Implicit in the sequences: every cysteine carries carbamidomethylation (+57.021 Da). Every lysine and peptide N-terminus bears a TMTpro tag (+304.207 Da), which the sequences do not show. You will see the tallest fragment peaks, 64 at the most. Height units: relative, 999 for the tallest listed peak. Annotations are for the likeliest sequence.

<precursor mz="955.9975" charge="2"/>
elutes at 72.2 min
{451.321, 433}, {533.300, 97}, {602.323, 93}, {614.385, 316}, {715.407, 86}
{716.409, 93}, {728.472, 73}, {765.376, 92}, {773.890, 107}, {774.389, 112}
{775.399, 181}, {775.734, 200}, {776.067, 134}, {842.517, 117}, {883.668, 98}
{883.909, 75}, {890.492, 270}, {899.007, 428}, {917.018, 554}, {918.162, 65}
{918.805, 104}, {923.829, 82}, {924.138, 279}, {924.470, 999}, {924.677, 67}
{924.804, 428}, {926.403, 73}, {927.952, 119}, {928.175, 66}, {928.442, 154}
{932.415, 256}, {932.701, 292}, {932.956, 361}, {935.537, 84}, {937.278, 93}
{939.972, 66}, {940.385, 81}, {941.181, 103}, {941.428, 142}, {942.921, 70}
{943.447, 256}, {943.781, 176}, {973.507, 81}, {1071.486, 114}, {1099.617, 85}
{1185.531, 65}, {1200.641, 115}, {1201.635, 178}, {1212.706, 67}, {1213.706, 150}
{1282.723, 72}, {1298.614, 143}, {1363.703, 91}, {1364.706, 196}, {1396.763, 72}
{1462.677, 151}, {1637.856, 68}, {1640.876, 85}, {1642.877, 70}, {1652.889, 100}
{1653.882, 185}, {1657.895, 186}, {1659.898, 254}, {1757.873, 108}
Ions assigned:
* 451.32 = y(1)
* 533.30 = b(2)
* 602.32 = b(3)-H3PO4
* 614.39 = y(2)
* 715.41 = b(4)-H3PO4
* 941.43 = b(5)
Proposed sequence: NNS(+79.97)LQENIYK
Assignment confidence: 90%
Other candidates: none
Mods: phosphorylation on S3; Monoisotopic mass: 1909.9796 Da; Precursor mass error: +0.4 ppm; Backbone bonds with an ion: 4 of 9; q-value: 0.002; From protein: Uncharacterized protein (PF3D7_0931500, C0H580); Residues: 59-68; Protein's organism: Plasmodium falciparum; Residues the ladder does not order: N1-N2, S3-Q5, E6-I8

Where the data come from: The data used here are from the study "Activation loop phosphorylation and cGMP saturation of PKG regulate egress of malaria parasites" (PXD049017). Organism of origin: Plasmodium falciparum 3D7. The proteins had been digested by trypsin. Fragmentation: CID; instrument: Orbitrap Eclipse.